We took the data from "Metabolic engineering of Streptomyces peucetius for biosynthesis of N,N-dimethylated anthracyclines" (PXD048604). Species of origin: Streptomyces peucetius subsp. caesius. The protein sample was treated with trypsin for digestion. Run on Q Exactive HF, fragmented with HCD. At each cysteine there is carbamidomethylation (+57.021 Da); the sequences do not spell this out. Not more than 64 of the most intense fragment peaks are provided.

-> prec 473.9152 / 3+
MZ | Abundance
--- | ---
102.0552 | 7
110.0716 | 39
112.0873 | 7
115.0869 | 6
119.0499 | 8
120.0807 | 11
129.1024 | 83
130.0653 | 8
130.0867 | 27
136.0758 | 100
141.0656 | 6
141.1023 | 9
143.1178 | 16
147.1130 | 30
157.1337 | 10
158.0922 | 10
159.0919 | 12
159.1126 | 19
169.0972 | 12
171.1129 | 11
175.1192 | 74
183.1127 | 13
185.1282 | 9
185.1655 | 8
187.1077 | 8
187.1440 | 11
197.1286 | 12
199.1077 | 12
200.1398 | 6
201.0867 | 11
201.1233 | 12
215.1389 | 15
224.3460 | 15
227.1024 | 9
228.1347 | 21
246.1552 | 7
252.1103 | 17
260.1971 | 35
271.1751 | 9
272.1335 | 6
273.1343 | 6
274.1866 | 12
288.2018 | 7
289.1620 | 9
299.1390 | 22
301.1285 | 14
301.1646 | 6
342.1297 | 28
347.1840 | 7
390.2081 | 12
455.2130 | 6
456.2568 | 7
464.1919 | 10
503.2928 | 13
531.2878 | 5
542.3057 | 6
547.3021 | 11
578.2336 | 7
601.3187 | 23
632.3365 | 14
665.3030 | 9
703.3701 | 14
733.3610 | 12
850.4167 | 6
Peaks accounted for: 102.0552 -> imm(E), 110.0716 -> imm(H), 129.1024 -> y1-18, 130.0867 -> y1-17, 136.0758 -> imm(Y), 147.1130 -> y1, 260.1971 -> y2, 299.1390 -> a2, 301.1646 -> y5^2+, 342.1297 -> internal PED, 455.2130 -> internal PEDL, 464.1919 -> b3, 547.3021 -> y9^2+, 578.2336 -> b4, 601.3187 -> y5
Peptide matches:
* YYHNIKPEDLK (confidence 0.50)
* YYHNLKPEDLK (confidence 0.50)
I/L variants: identical fragment masses.
Further peaks fit a co-eluting peptide: ELAELTNR, 2+, precursor 473.25. Ions: 175.1192 -> y1, 289.1620 -> y2, 390.2081 -> y3, 503.2928 -> y4, 632.3365 -> y5, 703.3701 -> y6